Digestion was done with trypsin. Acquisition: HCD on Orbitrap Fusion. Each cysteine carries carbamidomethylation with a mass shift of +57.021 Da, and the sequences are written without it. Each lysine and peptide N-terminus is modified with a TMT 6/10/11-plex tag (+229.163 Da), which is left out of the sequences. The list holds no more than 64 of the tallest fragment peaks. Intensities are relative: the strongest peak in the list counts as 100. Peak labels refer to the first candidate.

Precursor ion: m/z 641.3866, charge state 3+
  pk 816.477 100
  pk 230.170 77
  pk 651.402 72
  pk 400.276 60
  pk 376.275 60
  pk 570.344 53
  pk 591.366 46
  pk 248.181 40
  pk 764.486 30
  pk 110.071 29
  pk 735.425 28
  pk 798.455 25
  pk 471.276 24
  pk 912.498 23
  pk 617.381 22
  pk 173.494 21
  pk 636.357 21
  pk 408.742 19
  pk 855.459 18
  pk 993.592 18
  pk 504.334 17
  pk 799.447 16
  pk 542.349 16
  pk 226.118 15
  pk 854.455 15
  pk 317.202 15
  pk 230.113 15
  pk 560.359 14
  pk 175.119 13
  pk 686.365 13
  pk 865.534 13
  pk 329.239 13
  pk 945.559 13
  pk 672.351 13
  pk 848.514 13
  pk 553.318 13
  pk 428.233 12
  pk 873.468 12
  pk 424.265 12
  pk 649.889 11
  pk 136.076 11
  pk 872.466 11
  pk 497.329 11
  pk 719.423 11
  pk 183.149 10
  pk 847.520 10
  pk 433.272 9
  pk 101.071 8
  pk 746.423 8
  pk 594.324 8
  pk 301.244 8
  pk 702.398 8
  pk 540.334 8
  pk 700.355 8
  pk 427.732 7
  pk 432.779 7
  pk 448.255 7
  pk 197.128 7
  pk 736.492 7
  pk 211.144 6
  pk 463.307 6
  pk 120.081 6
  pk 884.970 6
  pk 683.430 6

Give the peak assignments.
y1 +K = 376.275, y2 +Q = 504.334, y3 +S = 591.366, y4 +Q = 719.423, y5 +P = 816.477, y5++ = 408.742, b1 +V = 329.239, b2 +A = 400.276, b3 +P = 497.329, b5 +PG = 651.402, b6 +L = 764.486, b7 +T = 865.534, b8 +Q = 993.592, y4-NH3 = 702.398, y5-NH3 = 799.447, b7-H2O = 847.520, a1 = 301.244, a6 = 736.492, IP-CO internal = 183.149, IP internal = 211.144, PQ internal = 226.118, TQ internal = 230.113, PPGLTQ internal = 594.324, imm. Q = 101.071, cleaved tag = 230.170

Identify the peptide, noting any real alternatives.
VAPPGLTQIPQSQK (99%)
Likely interfering peptide: SPGVIDNPLVM[+15.9949]HQLR (3+), giving y1 = 175.119, b3 = 471.276, y4 = 553.318, b4 = 570.344, b5 = 683.430, y5 = 700.355, b6 = 798.455, b7 = 912.498